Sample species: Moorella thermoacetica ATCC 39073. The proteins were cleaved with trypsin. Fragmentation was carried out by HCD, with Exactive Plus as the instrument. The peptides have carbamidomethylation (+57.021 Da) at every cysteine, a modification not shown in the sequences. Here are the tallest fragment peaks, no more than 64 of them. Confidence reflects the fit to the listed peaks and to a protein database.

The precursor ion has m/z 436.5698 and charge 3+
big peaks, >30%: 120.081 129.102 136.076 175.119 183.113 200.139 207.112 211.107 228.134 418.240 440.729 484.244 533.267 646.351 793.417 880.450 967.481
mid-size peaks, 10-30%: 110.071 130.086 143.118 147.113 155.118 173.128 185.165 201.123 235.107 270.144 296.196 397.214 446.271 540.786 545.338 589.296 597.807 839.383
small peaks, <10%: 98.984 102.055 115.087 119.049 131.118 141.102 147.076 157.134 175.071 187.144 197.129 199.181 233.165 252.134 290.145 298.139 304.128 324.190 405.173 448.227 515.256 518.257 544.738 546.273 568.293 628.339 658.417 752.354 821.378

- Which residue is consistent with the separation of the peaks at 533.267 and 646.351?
  For a gap of 113.084, the match is leucine or isoleucine (L/I), with residue mass 113.084.

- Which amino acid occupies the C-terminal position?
  Lysine, written K.

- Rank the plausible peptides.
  {"LNLSSFIDRDK": "99%"}

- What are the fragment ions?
  147.113,y1
418.240,y3
533.267,y4
646.351,y5
793.417,y6
397.214,y6++
880.450,y7
440.729,y7++
967.481,y8
484.244,y8++
540.786,y9++
597.807,y10++
228.134,b2
129.102,y1-H2O
130.086,y1-NH3
515.256,y4-H2O
628.339,y5-H2O
589.296,y10-NH3++
211.107,b2-NH3
324.190,b3-NH3
200.139,a2
147.076,int. SS-CO
173.128,int. LS-CO
175.071,int. SS
183.113,int. LS-H2O
201.123,int. LS
207.112,int. SF-CO
235.107,int. SF
120.081,imm(F)

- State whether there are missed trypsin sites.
  Cleavage did not occur after R9; the total is 1.

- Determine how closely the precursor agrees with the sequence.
  Theory gives m/z 436.5700; the error is then -0.4 ppm.

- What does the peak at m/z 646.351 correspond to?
  The peak at m/z 646.351 belongs to y5, i.e. the last 5 residues (IDRDK), charge 1+.

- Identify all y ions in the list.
  y1, y3, y4, y5, y6, y7, y8, y9 and y10.